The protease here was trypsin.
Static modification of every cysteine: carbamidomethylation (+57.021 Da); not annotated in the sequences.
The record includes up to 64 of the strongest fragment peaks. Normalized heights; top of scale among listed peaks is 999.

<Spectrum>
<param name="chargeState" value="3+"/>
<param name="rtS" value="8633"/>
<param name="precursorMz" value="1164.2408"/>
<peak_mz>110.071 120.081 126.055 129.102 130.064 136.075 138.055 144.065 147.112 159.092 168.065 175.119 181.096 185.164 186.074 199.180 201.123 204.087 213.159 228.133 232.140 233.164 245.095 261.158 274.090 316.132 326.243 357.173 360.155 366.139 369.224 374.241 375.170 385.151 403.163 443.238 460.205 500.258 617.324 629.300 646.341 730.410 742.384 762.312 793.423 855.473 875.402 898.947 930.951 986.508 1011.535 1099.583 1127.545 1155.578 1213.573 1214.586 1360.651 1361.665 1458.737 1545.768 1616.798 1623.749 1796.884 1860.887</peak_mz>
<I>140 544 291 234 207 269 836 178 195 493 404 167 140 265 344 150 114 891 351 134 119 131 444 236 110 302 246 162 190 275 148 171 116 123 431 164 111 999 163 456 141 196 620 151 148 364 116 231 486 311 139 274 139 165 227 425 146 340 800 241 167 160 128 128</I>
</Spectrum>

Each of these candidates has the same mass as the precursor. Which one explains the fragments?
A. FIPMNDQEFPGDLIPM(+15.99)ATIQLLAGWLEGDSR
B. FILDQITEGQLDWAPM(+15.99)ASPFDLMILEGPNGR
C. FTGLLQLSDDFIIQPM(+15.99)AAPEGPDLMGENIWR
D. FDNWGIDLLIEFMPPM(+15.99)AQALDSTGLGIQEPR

It's B: FILDQITEGQLDWAPM(+15.99)ASPFDLMILEGPNGR. Match counts for b and y ions: 2 for A, 19 for B, 2 for C and 1 for D.

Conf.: 99%
Peaks accounted for: y1 = 175.119, y2 = 232.140, y4 = 443.238, y5 = 500.258, y6 = 629.300, y7 = 742.384, y8 = 855.473, y9 = 986.508, y10 = 1099.583, y12 = 1361.665, y13 = 1458.737, y14 = 1545.768, y15 = 1616.798, y17 = 1860.887, y17^2 = 930.951, b2 = 261.158, b3 = 374.241, b5 = 617.324, b6 = 730.410, y17-CH4SO = 1796.884, y17-CH4SO^2 = 898.947, a2 = 233.164, PM(+15.99) internal = 245.095, APM(+15.99) internal = 316.132, LDQ internal = 357.173, PFD internal = 360.155, PM(+15.99)AS internal = 403.163, Imm-F = 120.081, Imm-W = 159.092